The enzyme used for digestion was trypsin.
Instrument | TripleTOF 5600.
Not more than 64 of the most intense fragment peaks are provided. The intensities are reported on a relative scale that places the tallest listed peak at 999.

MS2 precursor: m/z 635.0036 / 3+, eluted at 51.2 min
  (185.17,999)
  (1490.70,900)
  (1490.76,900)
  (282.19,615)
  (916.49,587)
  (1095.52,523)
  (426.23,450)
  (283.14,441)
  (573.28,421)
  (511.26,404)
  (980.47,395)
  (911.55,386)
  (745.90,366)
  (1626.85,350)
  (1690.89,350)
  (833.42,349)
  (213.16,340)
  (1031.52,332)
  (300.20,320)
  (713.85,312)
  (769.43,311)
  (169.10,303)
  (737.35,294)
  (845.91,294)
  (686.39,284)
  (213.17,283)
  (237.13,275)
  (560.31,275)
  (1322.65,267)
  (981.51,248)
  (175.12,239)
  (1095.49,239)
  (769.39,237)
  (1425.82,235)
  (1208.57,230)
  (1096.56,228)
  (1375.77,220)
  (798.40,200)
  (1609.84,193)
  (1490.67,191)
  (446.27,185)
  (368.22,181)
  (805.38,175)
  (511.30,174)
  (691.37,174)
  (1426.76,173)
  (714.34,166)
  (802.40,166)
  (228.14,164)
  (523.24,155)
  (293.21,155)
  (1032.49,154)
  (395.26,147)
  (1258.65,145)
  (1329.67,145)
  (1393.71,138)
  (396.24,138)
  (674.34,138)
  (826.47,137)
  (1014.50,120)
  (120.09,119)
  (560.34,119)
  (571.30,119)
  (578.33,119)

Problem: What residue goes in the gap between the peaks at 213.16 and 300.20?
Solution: The spacing of 87.04 matches serine (S), whose residue mass is 87.03.

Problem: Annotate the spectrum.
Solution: 169.10 int PA, 175.12 y1, 185.17 a2, 213.16 b2, 282.19 b3-H2O, 283.14 int PAN, 300.20 b3, 395.26 b4-H2O, 426.23 y3, 511.26 int PANLD, 573.28 y4, 686.39 y5, 737.35 y12-NH3 2+, 769.43 y6-CH4SO, 802.40 y13 2+, 833.42 y6, 845.91 y14 2+, 916.49 y7-CH4SO, 980.47 y7, 1031.52 y8-CH4SO, 1095.52 y8, 1208.57 y9, 1258.65 y10-CH4SO, 1322.65 y10, 1329.67 y11-CH4SO, 1393.71 y11, 1426.76 y12-CH4SO, 1490.70 y12, 1626.85 y14-CH4SO, 1690.89 y14

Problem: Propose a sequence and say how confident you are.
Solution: IVSLPANLDFM(+15.99)IFNHR
Assignment confidence: high

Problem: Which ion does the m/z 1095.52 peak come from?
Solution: What appears at m/z 1095.52 is y8, namely the last 8 residues (DFMIFNHR), charge 1+.

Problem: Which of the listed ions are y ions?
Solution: y1, y3, y4, y5, y6, y7, y8, y9, y10, y11, y12, y13 and y14.

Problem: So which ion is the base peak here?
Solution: m/z 185.17 corresponds to a2, i.e. the first 2 residues (IV), charge 1+, minus CO.

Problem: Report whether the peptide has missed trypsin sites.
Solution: It has none.